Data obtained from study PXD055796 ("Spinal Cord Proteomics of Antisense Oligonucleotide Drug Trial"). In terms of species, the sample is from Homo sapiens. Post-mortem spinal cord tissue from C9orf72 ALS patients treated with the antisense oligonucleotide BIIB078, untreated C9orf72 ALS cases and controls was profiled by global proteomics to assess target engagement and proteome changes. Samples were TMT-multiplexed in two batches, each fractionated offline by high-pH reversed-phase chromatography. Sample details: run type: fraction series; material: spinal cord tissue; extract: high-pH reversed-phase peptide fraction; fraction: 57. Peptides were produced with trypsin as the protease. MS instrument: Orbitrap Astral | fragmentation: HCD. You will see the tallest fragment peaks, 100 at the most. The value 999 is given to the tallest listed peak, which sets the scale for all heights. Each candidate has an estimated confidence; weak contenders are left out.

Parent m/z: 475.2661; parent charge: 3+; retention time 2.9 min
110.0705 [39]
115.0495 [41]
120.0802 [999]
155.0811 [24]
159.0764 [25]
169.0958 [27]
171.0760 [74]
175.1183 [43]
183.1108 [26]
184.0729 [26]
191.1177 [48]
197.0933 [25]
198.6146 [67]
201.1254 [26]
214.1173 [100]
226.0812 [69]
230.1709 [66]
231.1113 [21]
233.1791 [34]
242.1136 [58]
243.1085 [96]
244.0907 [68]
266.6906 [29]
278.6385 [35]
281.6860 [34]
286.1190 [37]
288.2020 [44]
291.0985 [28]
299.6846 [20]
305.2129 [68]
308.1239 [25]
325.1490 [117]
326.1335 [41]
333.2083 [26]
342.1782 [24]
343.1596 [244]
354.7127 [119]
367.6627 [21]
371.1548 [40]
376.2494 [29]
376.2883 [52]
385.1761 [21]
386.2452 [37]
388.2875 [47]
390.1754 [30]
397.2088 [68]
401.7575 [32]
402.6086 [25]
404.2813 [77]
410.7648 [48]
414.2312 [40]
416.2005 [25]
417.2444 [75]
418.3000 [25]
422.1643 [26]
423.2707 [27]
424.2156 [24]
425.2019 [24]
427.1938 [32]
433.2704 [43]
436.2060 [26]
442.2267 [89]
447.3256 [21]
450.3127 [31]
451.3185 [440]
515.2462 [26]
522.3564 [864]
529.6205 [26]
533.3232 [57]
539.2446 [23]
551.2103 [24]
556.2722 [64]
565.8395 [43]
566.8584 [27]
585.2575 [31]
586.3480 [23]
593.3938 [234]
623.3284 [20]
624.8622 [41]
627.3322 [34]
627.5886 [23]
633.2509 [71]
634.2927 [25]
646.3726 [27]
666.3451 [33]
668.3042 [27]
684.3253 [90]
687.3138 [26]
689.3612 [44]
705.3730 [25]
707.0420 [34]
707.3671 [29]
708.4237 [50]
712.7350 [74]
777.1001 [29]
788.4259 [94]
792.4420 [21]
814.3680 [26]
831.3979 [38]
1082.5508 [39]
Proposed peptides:
- VNEVNQFAAK[TMTpro]: 99%
Mods: a TMTpro tag on K10
Molecular formula: C57[13C]7H103N15[15N]2O19
Monoisotopic mass: 1422.7792 Da
Share of listed intensity explained: 57%
Protein match: Spectrin alpha chain, non-erythrocytic 1 (SPTAN1, Q13813)
Location: 205-214
Observed mass: 1422.776 Da
Residues the ladder does not order: V1-N2
Fragment assignments: 451.3185 (y1), 522.3564 (y2), 593.3938 (y3), 214.1173 (b2), 343.1596 (b3), 442.2267 (b4), 556.2722 (b5), 684.3253 (b6), 831.3979 (b7), 197.0933 (b2-NH3), 325.1490 (b3-H2O), 326.1335 (b3-NH3), 424.2156 (b4-H2O), 425.2019 (b4-NH3), 539.2446 (b5-NH3), 814.3680 (b7-NH3), 414.2312 (a4), 226.0812 (int NE-H2O), 243.1085 (int NQ), 244.0907 (int NE), 342.1782 (int VNQ), 390.1754 (int NQF), 120.0802 (imm. F), 305.2129 (cleaved tag)